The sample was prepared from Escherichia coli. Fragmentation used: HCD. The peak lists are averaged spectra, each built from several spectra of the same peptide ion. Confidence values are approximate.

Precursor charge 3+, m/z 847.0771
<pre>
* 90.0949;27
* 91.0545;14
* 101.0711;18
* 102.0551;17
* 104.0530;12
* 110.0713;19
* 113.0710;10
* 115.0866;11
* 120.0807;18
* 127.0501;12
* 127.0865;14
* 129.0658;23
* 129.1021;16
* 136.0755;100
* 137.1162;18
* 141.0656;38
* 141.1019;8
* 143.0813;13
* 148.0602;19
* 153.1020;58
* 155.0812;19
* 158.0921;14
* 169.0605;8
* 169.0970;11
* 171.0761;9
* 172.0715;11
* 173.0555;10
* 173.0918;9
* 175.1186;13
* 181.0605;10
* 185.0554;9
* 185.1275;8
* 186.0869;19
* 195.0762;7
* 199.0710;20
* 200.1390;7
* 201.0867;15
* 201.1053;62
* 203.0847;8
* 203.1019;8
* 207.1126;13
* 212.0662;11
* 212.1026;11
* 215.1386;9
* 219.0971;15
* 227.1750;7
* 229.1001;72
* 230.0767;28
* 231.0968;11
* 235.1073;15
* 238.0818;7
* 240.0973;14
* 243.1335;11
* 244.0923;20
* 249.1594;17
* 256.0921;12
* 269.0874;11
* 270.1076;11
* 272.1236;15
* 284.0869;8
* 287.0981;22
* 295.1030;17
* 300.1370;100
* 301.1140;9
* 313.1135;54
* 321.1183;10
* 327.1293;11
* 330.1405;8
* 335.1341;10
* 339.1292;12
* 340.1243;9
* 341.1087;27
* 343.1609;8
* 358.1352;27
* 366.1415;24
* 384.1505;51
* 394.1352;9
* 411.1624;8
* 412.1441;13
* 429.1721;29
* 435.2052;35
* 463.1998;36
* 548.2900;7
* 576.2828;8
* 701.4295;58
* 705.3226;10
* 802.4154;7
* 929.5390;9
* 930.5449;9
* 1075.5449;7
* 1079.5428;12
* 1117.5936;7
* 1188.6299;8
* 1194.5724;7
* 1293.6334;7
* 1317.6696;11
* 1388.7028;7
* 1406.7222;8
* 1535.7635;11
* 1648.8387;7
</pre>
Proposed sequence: NAATEEYGNMIDMGILDPTKVTR
Confidence in the match: 0.60
Peak annotations:
175.1186 y1
701.4295 y6
929.5390 y8
186.0869 b2
169.0605 b2-NH3
240.0973 b3-NH3
158.0921 a2
102.0551 E immonium
104.0530 M immonium
136.0755 Y immonium
930.5449 y8 isotope